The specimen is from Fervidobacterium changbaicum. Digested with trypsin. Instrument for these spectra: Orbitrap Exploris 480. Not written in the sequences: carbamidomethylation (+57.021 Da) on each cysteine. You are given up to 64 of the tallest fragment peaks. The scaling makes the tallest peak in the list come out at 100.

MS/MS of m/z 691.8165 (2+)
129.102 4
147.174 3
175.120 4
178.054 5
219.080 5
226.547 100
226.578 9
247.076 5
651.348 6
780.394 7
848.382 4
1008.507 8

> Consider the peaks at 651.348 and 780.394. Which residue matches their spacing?
Delta = 129.046; match: glutamate (E) (residue mass 129.043).

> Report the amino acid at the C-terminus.
Arginine (R).

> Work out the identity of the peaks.
175.120 (y1); 651.348 (y5); 780.394 (y6); 1008.507 (y8); 247.076 (b2); 219.080 (a2)

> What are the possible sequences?
DMQDIEFTVER, very strong, 99%